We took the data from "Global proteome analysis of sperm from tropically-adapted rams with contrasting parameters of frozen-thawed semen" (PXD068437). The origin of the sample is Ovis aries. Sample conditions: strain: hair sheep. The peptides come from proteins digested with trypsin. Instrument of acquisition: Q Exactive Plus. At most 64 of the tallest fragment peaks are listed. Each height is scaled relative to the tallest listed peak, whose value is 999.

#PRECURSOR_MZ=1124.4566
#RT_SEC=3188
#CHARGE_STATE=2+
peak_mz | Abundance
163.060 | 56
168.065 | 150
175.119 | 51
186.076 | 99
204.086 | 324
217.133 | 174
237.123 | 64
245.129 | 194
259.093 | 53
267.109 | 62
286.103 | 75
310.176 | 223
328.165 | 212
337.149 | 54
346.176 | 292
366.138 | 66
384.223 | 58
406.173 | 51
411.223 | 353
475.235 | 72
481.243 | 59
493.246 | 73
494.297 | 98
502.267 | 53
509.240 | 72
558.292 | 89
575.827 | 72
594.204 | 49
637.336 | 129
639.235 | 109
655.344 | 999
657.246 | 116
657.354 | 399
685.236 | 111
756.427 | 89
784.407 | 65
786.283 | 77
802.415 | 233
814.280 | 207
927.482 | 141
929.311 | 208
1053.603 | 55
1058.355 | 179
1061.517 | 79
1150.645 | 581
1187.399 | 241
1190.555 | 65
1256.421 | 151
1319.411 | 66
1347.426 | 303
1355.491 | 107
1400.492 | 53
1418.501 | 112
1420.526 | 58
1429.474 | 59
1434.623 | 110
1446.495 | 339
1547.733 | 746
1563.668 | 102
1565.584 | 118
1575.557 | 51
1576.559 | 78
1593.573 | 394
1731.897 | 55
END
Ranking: {"SSEES(fo)HEDEEC(cam)VFPFTYK": "likely"}
Peak assignments: internal FP-CO = 217.133, internal FP = 245.129, internal EE = 259.093, internal HE = 267.109, b3-H2O+ = 286.103, y2+ = 310.176, internal PFT-H2O = 328.165, internal PFT = 346.176, y3+ = 411.223, internal FPFT = 493.246, internal PFTY = 509.240, y4+ = 558.292, b10++ = 594.204, y5-H2O+ = 637.336, y5+ = 655.344, a6+ = 657.246, b6+ = 685.236, y6-H2O+ = 784.407, y6+ = 802.415, b7+ = 814.280, b8+ = 929.311, b9+ = 1058.355, y8+ = 1061.517, b10+ = 1187.399, y9+ = 1190.555, b11+ = 1347.426, a12+ = 1418.501, y11+ = 1434.623, b12+ = 1446.495, y12+ = 1563.668, b13-H2O+ = 1575.557, b13-H2O+ 13C = 1576.559, b13+ = 1593.573